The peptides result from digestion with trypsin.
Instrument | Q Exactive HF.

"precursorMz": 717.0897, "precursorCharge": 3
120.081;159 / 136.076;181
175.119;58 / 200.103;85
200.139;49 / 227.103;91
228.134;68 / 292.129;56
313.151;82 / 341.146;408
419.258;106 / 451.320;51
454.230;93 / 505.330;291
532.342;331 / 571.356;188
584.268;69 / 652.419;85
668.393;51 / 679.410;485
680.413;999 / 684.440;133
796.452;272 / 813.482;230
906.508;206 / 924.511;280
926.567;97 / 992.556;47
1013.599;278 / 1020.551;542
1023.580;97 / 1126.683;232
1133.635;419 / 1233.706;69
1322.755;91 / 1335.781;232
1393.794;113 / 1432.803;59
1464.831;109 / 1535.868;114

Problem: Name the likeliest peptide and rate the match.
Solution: [TMTpro]-TVYQQVLSLELPSVLR, 99%

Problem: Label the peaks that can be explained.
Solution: Y immonium 136.076 | y1 175.119 | b2 505.330 | y5 571.356 | b3 668.393 | y6 684.440 | b4 796.452 | y7 813.482 | b5-H2O 906.508 | b5 924.511 | y8 926.567 | y9 1013.599 | b6 1023.580 | y10 1126.683 | y13-NH3 1464.831

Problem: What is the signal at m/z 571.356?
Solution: The m/z 571.356 peak is y5, meaning the last 5 residues (PSVLR), charge 1+.

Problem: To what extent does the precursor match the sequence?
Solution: The deviation from the calculated m/z of 717.0899 is -0.3 ppm.

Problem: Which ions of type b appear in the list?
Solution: b2, b3, b4, b5 and b6.

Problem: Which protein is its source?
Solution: Non-lysosomal glucosylceramidase (Gba2, Q5M868), residues 191 to 206.